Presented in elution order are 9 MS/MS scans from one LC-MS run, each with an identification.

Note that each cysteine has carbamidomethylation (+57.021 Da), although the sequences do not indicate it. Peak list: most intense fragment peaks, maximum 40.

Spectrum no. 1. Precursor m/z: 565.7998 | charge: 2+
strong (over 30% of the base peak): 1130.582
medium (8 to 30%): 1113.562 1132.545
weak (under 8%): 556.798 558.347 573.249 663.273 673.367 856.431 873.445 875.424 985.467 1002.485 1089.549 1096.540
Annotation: 558.35 y4+, 673.37 y5+, 873.45 y7+, 1002.49 y8+, 573.25 b5+, 985.47 y8-NH3+, 1130.58 parent+
Putative peptide: KEAEDNLRR [strong, 90%]
PTMs: none | Calculated monoisotopic mass: 1129.5840 Da | Mass error: +0.9 ppm | Protein match: Asparagine--tRNA ligase, cytoplasmic (Nars1, Q8BP47) | Precursor neutral mass: 1129.585 Da

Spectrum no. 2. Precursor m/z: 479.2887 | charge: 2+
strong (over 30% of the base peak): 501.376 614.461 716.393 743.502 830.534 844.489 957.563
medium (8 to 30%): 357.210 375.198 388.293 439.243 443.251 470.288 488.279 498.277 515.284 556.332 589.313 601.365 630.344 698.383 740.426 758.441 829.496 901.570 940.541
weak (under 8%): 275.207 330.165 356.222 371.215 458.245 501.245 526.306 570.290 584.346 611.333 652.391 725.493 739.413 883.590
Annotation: 375.20 y4+, 488.28 y5+, 601.37 y6+, 716.39 y7+, 844.49 y8+, 357.21 b3+, 470.29 b4+, 584.35 y6-NH3+, 698.38 y7-H2O+
Putative peptide: IKDLLGNGK [very strong, 99%]
PTMs: none | Calculated monoisotopic mass: 956.5655 Da | Mass error: -2.7 ppm | Protein match: Glucose 1,6-bisphosphate synthase (Pgm2l1, Q8CAA7) | Precursor neutral mass: 956.563 Da
Likely also present: GASEIILKK (2+, m/z 479.80): 275.21 y2+, 388.29 y3+, 501.38 y4+, 614.46 y5+, 743.50 y6+, 830.53 y7+, 901.57 y8+

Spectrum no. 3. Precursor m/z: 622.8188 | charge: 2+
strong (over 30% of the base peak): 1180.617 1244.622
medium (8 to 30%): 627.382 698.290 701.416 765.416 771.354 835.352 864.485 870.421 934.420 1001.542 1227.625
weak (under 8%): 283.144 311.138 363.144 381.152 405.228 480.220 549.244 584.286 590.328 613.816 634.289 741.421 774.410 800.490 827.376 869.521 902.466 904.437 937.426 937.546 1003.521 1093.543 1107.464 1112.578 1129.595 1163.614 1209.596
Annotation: 765.42 y7+, 864.49 y8+, 1001.54 y9+, 1129.60 y10+, 381.15 b3+, 480.22 b4+, 827.38 b7+, 701.42 y7-CH4SO+, 800.49 y8-CH4SO+, 937.55 y9-CH4SO+, 1112.58 y10-NH3+, 363.14 b3-H2O+, 549.24 b5-H2O+, 613.82 parent-H2O++, 1244.62 parent+
Putative peptide: DQHVSIM[Oxidation]ASLK [very strong, 99%]
PTMs: oxidation on M7 | Calculated monoisotopic mass: 1243.6231 Da | Mass error: -0.0 ppm | Protein match: Microtubule-associated protein 6 (Map6, Q7TSJ2) | Precursor neutral mass: 1243.623 Da

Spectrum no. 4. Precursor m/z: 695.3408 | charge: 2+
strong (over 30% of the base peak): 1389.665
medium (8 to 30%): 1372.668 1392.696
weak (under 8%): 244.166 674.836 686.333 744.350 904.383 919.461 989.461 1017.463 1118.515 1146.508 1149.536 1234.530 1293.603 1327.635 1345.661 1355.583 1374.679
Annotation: 244.17 y2+, 744.35 b6+, 904.38 b7+, 1017.46 b8+, 1146.51 b9+, 1118.52 a9+, 686.33 parent-H2O++, 1389.67 parent+
Putative peptide: TRDELECLEPK [strong, 90%]
PTMs: only the fixed ones | Calculated monoisotopic mass: 1388.6606 Da | Mass error: +4.7 ppm | Protein match: Leucine zipper putative tumor suppressor 1 (Lzts1, P60853) | Precursor neutral mass: 1388.667 Da

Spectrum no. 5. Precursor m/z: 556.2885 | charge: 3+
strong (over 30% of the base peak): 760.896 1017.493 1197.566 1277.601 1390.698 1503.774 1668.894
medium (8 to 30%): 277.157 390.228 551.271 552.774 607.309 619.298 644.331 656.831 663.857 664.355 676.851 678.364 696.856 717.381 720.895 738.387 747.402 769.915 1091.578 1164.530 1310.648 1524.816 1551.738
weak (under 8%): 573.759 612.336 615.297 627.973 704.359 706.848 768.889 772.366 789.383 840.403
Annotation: 789.38 y6+, 1017.49 y8+, 1164.53 y9+, 1277.60 y10+, 1390.70 y11+, 1503.77 y12+, 277.16 b2+, 573.76 y9-H2O++
Putative peptide: YLLLM[Oxidation]DLQDRNEK [very strong, 99%]
PTMs: oxidation on M5 | Calculated monoisotopic mass: 1665.8396 Da | Mass error: +2.4 ppm | Protein match: NADP-dependent malic enzyme (Me1, P06801) | Precursor neutral mass: 1665.844 Da

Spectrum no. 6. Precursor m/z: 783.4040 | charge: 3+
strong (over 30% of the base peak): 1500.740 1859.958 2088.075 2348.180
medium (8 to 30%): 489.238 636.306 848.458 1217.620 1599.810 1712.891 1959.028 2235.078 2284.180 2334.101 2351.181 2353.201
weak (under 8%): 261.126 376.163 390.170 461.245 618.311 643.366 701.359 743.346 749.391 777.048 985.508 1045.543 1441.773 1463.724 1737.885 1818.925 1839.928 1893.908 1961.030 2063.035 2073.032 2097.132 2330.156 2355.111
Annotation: 1217.62 y9+, 1500.74 y12+, 1599.81 y13+, 1712.89 y14+, 1859.96 y15+, 1959.03 y16+, 2088.08 y17+, 261.13 b2+, 390.17 b3+, 489.24 b4+, 636.31 b5+, 749.39 b6+, 848.46 b7+, 461.25 a4+, 2348.18 parent+
Putative peptide: IM[Oxidation]EVFLVPADPQCRPIQYR [strong, 90%]
PTMs: oxidation on M2 | Calculated monoisotopic mass: 2347.1817 Da | Mass error: +3.6 ppm | Protein match: Ubiquitin carboxyl-terminal hydrolase 4 (Usp4, P35123) | Precursor neutral mass: 2347.190 Da

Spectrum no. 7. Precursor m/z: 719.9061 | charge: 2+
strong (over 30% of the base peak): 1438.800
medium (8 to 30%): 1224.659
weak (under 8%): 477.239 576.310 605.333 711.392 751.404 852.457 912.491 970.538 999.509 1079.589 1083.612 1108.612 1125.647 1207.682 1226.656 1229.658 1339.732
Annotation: 751.40 y6+, 852.46 y7+, 1079.59 y9+, 1226.66 y10+, 1339.73 y11+, 711.39 parent-NH3++, 1438.80 parent+
Putative peptide: VLFNITFDSVKR [strong, 90%]
PTMs: none | Calculated monoisotopic mass: 1437.7980 Da | Mass error: -0.2 ppm | Protein match: Chaperone Ric-8A (Ric8a, Q3TIR3) | Precursor neutral mass: 1437.798 Da

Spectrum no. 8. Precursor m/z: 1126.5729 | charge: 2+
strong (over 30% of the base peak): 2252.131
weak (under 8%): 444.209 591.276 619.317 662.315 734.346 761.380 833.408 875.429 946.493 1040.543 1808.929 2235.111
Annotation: 619.32 y6+, 734.35 y7+, 833.41 y8+, 946.49 y9+, 1808.93 y17+, 1040.54 y20++, 444.21 b5+, 591.28 b6+, 662.32 b7+, 761.38 b8+, 875.43 b9+, 2252.13 parent+
Putative peptide: GDSALFAVNGFNILVDGGSDRK [strong, 90%]
PTMs: none | Calculated monoisotopic mass: 2251.1233 Da | Mass error: +3.5 ppm | Protein match: Microtubule-associated protein 1A (Map1a, Q9QYR6) | Precursor neutral mass: 2251.131 Da

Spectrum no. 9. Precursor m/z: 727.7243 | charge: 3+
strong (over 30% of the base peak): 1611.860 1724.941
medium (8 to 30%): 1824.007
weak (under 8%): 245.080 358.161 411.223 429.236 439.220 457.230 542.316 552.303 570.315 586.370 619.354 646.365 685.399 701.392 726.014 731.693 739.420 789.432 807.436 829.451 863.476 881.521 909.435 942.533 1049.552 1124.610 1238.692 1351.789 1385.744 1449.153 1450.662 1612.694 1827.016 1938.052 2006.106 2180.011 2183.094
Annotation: 1238.69 y11+, 1385.74 y12+, 1611.86 y14+, 1724.94 y15+, 1824.01 y16+, 245.08 b2+, 358.16 b3+, 457.23 b4+, 570.32 b5+, 439.22 b4-H2O+, 552.30 b5-H2O+, 429.24 a4+, 542.32 a5+
Putative peptide: EDLVLPEFLQLPSQRPGSR [strong, 90%]
PTMs: none | Calculated monoisotopic mass: 2180.1590 Da | Mass error: -3.6 ppm | Protein match: Regulator of G-protein signaling 14 (Rgs14, P97492) | Precursor neutral mass: 2180.151 Da
Likely also present: RISVQTPVDQLLQDGLQLR (3+, m/z 727.08): 586.37 y5+, 685.40 b6+, 701.39 y6+, 829.45 y7+, 881.52 b8+, 942.53 y8+, 1124.61 b10+

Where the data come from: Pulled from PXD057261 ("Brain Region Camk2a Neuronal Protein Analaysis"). Taxon: Mus musculus. Camk2a+ excitatory neurons in mice were labelled in vivo with a cell-type-specific BONCAT tool (mutant PheRS expressed under Camk2a-Cre), brain regions were dissected, and labelled nascent proteins were enriched and analysed by LC-MS. These runs compare cortex from a BONCAT transgenic mouse with a wild-type background control to identify labelled neuronal proteins. Sample details: extract: BONCAT-labelled protein enrichment (DBCO beads). Digestion of the proteins employed trypsin. What were the spectra measured on? timsTOF Pro.